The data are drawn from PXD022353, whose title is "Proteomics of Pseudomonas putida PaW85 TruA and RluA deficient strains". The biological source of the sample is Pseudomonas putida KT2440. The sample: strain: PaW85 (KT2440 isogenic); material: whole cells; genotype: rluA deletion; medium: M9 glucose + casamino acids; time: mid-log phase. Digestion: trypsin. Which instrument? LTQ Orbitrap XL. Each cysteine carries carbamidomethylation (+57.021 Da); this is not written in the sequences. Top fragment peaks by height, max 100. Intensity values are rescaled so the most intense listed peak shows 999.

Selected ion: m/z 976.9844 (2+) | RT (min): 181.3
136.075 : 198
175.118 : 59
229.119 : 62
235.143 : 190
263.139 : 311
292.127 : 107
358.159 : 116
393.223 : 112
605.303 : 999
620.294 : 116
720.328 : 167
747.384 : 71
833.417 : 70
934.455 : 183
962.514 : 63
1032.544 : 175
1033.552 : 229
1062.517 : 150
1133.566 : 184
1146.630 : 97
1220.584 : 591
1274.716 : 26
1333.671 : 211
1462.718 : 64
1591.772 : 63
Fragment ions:
mz,ion
175.118,y(1)+ +R
393.223,y(3)+ +FA
605.303,y(5)+ +PD
720.328,y(6)+ +D
833.417,y(7)+ +L
934.455,y(8)+ +T
1062.517,y(9)+ +Q
1133.566,y(10)+ +A
1220.584,y(11)+ +S
1333.671,y(12)+ +I
1462.718,y(13)+ +E
1591.772,y(14)+ +E
263.139,b(2)+ +YV
620.294,b(5)+ +VEE
235.143,a(2)+
229.119,int VE
358.159,int VEE
136.075,imm(Y)
Likeliest peptide: YVVEEISAQTLDPDFAR - 0.99
Formula: C87H133N21O30 | Monoisotopic mass: 1951.9527 Da | Matched intensity: 83% | Bond coverage: 13 of 16 | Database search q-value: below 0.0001 | Protein: Ribosomal RNA large subunit methyltransferase K/L (rlmL, Q88L39) | Order taken from the database: Y1-V2, P13-D14, F15-A16